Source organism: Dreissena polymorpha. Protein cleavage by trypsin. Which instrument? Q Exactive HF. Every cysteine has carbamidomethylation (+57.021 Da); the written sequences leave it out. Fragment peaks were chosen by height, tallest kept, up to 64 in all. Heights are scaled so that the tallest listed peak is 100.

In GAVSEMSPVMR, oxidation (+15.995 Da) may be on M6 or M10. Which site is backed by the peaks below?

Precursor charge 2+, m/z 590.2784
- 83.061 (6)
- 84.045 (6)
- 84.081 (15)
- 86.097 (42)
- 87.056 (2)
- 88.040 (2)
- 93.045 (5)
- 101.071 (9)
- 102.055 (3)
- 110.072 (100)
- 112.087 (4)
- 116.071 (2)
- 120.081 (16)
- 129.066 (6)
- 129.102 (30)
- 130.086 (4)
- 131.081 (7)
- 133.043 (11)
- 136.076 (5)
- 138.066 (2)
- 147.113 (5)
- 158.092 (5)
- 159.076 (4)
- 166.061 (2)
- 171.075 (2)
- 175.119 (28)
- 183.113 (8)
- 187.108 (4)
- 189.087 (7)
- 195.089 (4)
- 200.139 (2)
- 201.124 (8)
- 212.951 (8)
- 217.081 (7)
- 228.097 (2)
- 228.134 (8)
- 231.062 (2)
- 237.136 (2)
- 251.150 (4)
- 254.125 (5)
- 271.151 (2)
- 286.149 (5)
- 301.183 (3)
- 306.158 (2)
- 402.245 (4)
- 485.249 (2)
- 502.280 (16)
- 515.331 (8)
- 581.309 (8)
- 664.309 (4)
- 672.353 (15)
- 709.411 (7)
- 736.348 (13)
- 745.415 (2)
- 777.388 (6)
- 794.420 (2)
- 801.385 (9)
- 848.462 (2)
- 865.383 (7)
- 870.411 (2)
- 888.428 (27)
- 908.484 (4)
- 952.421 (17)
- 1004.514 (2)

Placement on M6 fits y2 at 306.158 and y4 at 502.280; placement on M10 does not. The modification lies on M6, hence GAVSEM[+15.9949]SPVMR.

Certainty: 99%
Fragment matches: 84.045 [imm E-H2O], 101.071 [a2], 102.055 [imm E], 112.087 [imm R-NH3], 129.066 [b2], 158.092 [y1-NH3], 175.119 [y1], 200.139 [a3], 228.134 [b3], 306.158 [y2], 485.249 [y4-NH3], 502.280 [y4], 672.353 [y6-CH4SO], 736.348 [y6], 801.385 [y7-CH4SO], 865.383 [y7], 888.428 [y8-CH4SO], 952.421 [y8]